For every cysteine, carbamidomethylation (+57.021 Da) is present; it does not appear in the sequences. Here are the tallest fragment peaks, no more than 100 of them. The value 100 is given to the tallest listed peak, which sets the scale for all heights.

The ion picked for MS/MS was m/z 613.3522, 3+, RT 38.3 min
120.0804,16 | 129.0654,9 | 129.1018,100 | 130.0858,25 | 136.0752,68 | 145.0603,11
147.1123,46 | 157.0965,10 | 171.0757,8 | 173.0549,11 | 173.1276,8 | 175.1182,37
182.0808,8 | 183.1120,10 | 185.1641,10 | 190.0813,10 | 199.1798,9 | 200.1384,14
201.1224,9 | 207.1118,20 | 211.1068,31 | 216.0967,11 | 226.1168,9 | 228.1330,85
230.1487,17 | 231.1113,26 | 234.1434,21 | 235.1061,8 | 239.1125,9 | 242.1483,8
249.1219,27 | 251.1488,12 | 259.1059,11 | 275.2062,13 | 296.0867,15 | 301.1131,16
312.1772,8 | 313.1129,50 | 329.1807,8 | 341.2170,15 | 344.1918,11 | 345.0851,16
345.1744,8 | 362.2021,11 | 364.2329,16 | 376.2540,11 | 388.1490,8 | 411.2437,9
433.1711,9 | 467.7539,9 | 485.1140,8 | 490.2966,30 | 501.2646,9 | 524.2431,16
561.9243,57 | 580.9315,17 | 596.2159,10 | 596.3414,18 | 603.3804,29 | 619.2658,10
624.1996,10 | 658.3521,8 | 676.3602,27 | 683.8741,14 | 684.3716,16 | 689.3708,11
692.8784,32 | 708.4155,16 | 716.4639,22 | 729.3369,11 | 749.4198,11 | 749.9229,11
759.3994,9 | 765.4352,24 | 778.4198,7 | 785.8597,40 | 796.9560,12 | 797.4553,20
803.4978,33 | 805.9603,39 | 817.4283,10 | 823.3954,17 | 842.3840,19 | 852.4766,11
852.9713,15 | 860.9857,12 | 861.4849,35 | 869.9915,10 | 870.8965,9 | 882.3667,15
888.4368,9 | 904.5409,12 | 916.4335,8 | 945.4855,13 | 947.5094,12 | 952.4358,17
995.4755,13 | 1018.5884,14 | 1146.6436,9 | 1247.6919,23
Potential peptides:
* VQLLHTQNTSLINTKK, probability 99%
Formula: C80H140N24O25
Calculated monoisotopic mass: 1837.0421 Da
Matched intensity: 43%
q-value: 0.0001
Precursor neutral mass: 1837.035 Da
Ions assigned:
* 147.1123 = y1
* 275.2062 = y2
* 376.2540 = y3
* 490.2966 = y4
* 603.3804 = y5
* 716.4639 = y6
* 803.4978 = y7
* 904.5409 = y8
* 1018.5884 = y9
* 1146.6436 = y10
* 1247.6919 = y11
* 692.8784 = y12(2+)
* 749.4198 = y13(2+)
* 805.9603 = y14(2+)
* 869.9915 = y15(2+)
* 228.1330 = b2
* 341.2170 = b3
* 467.7539 = b8(2+)
* 129.1018 = y1-H2O
* 130.0858 = y1-NH3
* 683.8741 = y12-H2O(2+)
* 684.3716 = y12-NH3(2+)
* 796.9560 = y14-H2O(2+)
* 797.4553 = y14-NH3(2+)
* 860.9857 = y15-H2O(2+)
* 861.4849 = y15-NH3(2+)
* 211.1068 = b2-NH3
* 200.1384 = a2
* 329.1807 = int. INT
* 344.1918 = int. NTK
* 364.2329 = int. LLH
* 749.9229 = y13(2+) isotope

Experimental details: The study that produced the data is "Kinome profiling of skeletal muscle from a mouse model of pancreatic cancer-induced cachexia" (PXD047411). Source organism: Mus musculus. Quadriceps lysate (1 mg protein) enriched on multiplexed kinase inhibitor beads, then reduced, alkylated and digested with trypsin; C18 cleanup; nanoLC C18 120-min gradient; Orbitrap data-dependent acquisition with HCD. Recorded for this sample: strain: C57BL/6J; material: quadriceps muscle; extract: multiplexed kinase inhibitor bead enrichment. The protease here was trypsin. Precursors were fragmented using HCD; instrument: Q Exactive HF.